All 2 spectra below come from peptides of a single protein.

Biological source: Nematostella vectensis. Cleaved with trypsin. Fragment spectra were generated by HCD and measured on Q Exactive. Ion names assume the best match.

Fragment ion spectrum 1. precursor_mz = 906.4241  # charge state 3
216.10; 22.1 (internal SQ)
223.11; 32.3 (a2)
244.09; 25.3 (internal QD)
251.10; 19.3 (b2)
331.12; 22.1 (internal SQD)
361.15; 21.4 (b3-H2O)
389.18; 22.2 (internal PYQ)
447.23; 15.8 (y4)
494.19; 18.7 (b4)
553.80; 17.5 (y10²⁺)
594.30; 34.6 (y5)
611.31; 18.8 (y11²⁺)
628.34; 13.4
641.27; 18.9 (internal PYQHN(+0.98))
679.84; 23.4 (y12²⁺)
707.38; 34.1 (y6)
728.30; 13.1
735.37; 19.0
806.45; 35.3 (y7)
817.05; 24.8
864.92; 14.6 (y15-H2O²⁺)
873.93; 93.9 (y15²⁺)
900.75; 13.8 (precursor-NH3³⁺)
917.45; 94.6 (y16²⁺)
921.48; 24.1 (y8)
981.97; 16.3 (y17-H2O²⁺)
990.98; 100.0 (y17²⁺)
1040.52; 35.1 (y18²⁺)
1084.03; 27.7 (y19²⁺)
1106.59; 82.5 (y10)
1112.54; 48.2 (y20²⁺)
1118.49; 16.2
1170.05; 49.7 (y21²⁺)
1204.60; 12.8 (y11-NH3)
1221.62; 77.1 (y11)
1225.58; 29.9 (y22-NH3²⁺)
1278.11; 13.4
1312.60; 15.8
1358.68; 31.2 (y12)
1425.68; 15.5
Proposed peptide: YSQDGSVFSPYQHN(+0.98)GKDVIFTGNR
Assignment confidence: confident, 99%

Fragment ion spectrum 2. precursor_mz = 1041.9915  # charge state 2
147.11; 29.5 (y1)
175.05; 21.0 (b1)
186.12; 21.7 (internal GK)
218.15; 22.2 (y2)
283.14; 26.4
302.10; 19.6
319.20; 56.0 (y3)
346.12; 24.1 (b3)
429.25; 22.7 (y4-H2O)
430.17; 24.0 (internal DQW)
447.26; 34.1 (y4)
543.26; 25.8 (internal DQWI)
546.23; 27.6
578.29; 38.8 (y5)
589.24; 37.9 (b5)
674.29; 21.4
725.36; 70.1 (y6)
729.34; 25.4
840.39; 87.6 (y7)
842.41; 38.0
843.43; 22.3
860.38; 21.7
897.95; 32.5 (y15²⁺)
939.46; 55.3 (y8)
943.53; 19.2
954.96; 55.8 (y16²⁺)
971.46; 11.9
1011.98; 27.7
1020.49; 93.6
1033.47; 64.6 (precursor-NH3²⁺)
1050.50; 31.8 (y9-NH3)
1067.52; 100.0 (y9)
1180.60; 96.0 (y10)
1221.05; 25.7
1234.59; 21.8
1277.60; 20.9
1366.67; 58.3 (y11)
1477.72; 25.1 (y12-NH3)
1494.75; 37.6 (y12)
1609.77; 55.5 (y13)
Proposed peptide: (+43.01)-MNGKDQWIQVDFMQTAK
Assignment confidence: probable, 90%

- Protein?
  Uncharacterized protein (NEMVEDRAFT_v1g247592, A7SV43).

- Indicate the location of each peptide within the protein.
  MNGKDQWIQVDFMQTAK (72-88), YSQDGSVFSPYQHNGKDVIFTGNR (1057-1080).

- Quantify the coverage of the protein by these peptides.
  Out of 1323 residues, 41; that is 3%.